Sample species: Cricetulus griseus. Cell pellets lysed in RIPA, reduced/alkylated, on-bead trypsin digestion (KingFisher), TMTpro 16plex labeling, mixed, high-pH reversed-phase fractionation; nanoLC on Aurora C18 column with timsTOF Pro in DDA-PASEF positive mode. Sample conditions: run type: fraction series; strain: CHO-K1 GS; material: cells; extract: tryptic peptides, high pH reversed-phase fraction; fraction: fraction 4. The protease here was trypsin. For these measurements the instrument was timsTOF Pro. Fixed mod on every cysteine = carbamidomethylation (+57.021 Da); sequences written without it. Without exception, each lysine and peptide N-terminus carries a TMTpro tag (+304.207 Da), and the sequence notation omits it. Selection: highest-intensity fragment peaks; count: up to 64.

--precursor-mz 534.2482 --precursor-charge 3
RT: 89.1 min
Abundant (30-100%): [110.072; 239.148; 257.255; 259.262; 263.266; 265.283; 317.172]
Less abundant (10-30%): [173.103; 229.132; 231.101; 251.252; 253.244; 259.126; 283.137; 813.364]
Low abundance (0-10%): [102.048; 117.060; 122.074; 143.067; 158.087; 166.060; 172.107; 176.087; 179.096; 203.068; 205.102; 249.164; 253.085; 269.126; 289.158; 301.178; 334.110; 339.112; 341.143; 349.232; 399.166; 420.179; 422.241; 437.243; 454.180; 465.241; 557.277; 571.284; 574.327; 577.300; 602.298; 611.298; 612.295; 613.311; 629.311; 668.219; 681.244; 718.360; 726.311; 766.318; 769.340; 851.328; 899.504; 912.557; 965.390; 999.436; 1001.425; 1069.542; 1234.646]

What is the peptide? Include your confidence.
CHWSDMFTGR
Certainty: 95%

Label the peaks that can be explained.
611.30 [y5]; 726.31 [y6]; 813.36 [y7]; 999.44 [y8]; 465.24 [b1]; 602.30 [b2]; 437.24 [a1]; 110.07 [H immonium]